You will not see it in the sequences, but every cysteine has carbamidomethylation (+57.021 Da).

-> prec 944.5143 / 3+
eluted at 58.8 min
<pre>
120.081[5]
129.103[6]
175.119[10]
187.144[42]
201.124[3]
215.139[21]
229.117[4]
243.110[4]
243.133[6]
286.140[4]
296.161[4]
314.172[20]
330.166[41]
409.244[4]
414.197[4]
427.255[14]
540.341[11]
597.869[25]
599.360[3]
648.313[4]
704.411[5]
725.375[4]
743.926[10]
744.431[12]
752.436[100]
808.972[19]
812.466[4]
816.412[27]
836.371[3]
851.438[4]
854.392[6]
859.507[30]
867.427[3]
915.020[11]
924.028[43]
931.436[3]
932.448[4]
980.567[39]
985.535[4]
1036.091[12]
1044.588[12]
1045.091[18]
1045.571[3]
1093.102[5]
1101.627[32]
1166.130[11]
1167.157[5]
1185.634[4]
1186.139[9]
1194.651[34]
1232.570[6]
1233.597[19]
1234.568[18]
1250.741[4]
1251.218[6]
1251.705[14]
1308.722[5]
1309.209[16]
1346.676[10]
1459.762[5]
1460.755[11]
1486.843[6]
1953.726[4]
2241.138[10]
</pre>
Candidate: TLDLGENQLETLPPDLLRGPLQLER isolated at M+1 - 90%
Molecular formula: C124H208N34O41; Calculated mass: 2829.5236 Da; Explained intensity: 70%; Backbone bonds with an ion: 14 of 24; From protein: Leucine-rich alpha-2-glycoprotein (LRG1, P02750); Measured neutral mass: 2830.521 Da (M+1 peak)
Fragment assignments:
<pre>
120.081[5] <?>
129.103[6] <?>
175.119[10] <y1>
187.144[42] <a2>
201.124[3] <LD-28 internal>
215.139[21] <b2>
229.117[4] <LD internal>
243.110[4] <NQ internal>
243.133[6] <LE internal>
286.140[4] <DLG internal>
296.161[4] <?>
314.172[20] <?>
330.166[41] <b3>
409.244[4] <TLPP internal>
414.197[4] <LGEN internal>
427.255[14] <?>
540.341[11] <?>
597.869[25] <y10^2+>
599.360[3] <?>
648.313[4] <?>
704.411[5] <?>
725.375[4] <?>
743.926[10] <y13-17^2+>
744.431[12] <y13-17^2+ M+1>
752.436[100] <y13^2+>
808.972[19] <y14^2+>
812.466[4] <y7>
816.412[27] <?>
836.371[3] <?>
851.438[4] <?>
854.392[6] <b8-17>
859.507[30] <y15^2+>
867.427[3] <?>
915.020[11] <y16-18^2+>
924.028[43] <y16^2+>
931.436[3] <?>
932.448[4] <?>
980.567[39] <y17^2+>
985.535[4] <?>
1036.091[12] <y18-17^2+>
1044.588[12] <y18^2+>
1045.091[18] <y18^2+ M+1>
1045.571[3] <?>
1093.102[5] <y19-17^2+>
1101.627[32] <y19^2+>
1166.130[11] <y20^2+>
1167.157[5] <?>
1185.634[4] <y21-18^2+>
1186.139[9] <y21-17^2+>
1194.651[34] <y21^2+>
1232.570[6] <?>
1233.597[19] <?>
1234.568[18] <?>
1250.741[4] <?>
1251.218[6] <?>
1251.705[14] <?>
1308.722[5] <y23^2+>
1309.209[16] <?>
1346.676[10] <?>
1459.762[5] <?>
1460.755[11] <?>
1486.843[6] <y13-17>
1953.726[4] <?>
2241.138[10] <?>
</pre>

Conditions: The origin of the sample is Homo sapiens. Protein cleavage by trypsin. Peptides were fragmented with HCD.